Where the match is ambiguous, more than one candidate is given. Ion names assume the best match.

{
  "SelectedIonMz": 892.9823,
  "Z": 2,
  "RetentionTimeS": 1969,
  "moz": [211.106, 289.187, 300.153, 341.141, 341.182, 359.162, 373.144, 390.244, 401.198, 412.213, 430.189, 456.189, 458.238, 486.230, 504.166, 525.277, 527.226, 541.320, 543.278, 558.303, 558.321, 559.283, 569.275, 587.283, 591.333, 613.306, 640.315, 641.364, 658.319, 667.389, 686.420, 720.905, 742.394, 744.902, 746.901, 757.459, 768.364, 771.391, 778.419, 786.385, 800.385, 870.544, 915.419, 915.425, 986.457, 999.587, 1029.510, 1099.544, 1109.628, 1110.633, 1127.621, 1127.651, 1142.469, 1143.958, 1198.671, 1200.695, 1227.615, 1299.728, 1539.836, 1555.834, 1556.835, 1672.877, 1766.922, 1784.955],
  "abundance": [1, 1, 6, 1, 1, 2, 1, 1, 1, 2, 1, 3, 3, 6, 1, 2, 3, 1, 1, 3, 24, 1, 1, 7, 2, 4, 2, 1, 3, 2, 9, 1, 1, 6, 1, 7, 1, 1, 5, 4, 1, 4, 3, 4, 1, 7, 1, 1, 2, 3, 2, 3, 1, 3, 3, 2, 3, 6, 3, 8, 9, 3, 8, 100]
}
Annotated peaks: y3 (289.187), y6 (558.321), y7 (686.420), y8 (757.459), y9 (870.544), y10 (999.587), y11 (1127.651), y12 (1198.671), y13 (1299.728), y15 (1556.835), b3 (300.153), b4 (486.230), b5 (587.283), b6 (658.319), b7 (786.385), b8 (915.419), b10 (1099.544), b11 (1227.615), y11-H2O (1109.628), y11-NH3 (1110.633), y12-NH3++ (591.333), y13-H2O++ (641.364), y15-NH3 (1539.836), b2-H2O (211.106), b5-H2O (569.275), b6-H2O (640.315), b7-H2O (768.364), a4 (458.238), precursor (1784.955), internal PATA (341.182)
Candidate: IDAWTAQELAKPATAAK, 99%
Modifications: none; Monoisotopic mass: 1783.9468 Da; Error: +1.8 ppm; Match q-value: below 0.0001; Protein match: Conserved hypothetical cytosolic protein (CCNA_01109, A0A0H3C8N6); Protein positions: 577-593; Taxon: Caulobacter vibrioides; Neutral mass: 1783.950 Da; Order taken from the database: I1-D2, P12-T14, A15-K17

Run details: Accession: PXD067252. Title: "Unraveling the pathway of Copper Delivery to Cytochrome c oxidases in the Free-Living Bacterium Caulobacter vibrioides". Sample: Caulobacter vibrioides NA1000. Conditions of this sample: strain: NA1000; material: whole cells. Proteins were cut into peptides with trypsin. Tandem mass spectra were obtained on timsTOF Pro.